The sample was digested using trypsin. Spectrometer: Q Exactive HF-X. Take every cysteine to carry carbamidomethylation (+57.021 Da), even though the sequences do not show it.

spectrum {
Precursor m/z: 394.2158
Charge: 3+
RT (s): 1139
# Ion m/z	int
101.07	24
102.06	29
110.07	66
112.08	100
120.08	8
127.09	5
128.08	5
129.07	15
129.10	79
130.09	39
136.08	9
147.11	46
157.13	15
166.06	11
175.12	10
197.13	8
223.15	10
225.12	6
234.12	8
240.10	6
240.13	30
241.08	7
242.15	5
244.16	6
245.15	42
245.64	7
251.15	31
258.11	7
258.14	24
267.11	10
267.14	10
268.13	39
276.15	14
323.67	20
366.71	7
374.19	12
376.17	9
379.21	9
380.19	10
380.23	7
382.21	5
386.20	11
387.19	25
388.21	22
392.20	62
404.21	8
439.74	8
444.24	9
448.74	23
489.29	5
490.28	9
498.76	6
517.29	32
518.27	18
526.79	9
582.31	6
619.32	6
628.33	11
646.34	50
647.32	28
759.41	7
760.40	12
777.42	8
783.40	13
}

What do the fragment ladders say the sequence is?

Taking the precursor at m/z 394.2158 with its charge of 3+, we get a neutral mass of 1179.626 Da.

Take water plus a proton (19.018) as the start and read the y series from the C-terminus:
y1 147.11: +128.09 = K
y2 276.15: +129.04 = E
y3 404.21: +128.06 = Q
y4 517.29: +113.08 = L/I
y5 646.34: +129.05 = E
y6 783.40: +137.06 = H
Remaining mass between the last y ion and MH+: 397.23 = residues left unassigned

Result: [gap 397.23]HELQEK, incomplete where a mass is shown. L = Leu or Ile.

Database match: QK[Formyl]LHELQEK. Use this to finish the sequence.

397.23 = QK[Formyl]L (calculated 397.233)
The peptide's calculated mass is 1179.625 Da.

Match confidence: 90%
Fragment assignments:
* 101.07 = a1
* 102.06 = E immonium
* 110.07 = H immonium
* 129.10 = y1-H2O
* 130.09 = y1-NH3
* 147.11 = y1
* 223.15 = int(LH-CO)
* 240.10 = int(QE-H2O)
* 242.15 = int(LQ)
* 251.15 = int(LH)
* 258.11 = int(QE)
* 258.14 = y2-H2O
* 267.11 = int(HE)
* 267.14 = b2-H2O
* 268.13 = b2-NH3
* 276.15 = y2
* 380.23 = b3-H2O
* 386.20 = y3-H2O
* 387.19 = y3-NH3
* 388.21 = p-H2O 3+
* 392.20 = y6 2+
* 404.21 = y3
* 439.74 = y7-H2O 2+
* 444.24 = b7-H2O 2+
* 448.74 = y7 2+
* 517.29 = y4
* 518.27 = b4-NH3
* 526.79 = y8 2+
* 628.33 = y5-H2O
* 646.34 = y5
* 647.32 = b5-NH3
* 759.41 = b6-H2O
* 760.40 = b6-NH3
* 777.42 = b6
* 783.40 = y6